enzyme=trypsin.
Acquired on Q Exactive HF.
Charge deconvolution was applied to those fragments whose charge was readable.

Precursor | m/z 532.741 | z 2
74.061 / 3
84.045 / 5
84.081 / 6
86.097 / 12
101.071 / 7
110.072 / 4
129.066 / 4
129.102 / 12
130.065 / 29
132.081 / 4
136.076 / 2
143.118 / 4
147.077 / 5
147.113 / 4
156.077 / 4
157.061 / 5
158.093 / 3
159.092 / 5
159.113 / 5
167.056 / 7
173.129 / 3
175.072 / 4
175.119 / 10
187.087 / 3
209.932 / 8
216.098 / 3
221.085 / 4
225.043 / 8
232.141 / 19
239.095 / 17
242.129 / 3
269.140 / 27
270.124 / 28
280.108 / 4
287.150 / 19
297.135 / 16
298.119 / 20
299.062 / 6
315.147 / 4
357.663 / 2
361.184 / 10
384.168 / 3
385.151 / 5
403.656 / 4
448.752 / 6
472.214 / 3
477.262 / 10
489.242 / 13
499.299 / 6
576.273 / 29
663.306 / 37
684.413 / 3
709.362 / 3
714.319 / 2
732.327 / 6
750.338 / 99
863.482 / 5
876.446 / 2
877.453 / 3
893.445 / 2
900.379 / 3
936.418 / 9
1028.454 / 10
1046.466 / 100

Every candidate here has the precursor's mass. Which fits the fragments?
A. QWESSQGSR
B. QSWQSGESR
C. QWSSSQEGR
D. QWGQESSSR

QWSSSQEGR, listed as C. For the b and y ions, the match counts are 4 for A, 4 for B, 9 for C and 4 for D.

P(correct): 99%
Ion assignments: 750.34 is y7, 663.31 is y6, 576.27 is y5, 298.12 is b2-NH3, 287.15 is a2, 232.14 is y2, 297.14 is b2-H2O, 489.24 is y4, 361.18 is y3, 175.12 is y1, 936.42 is y8, 101.07 is a1, 732.33 is y7-H2O, 84.05 is immonium E-H2O, 385.15 is b3-NH3, 147.08 is SS-CO internal, 159.09 is immonium W, 157.06 is SS-H2O internal, 175.07 is SS internal, 315.15 is b2, 158.09 is y1-NH3, 472.21 is y4-NH3, 384.17 is b3-H2O, 216.10 is SQ internal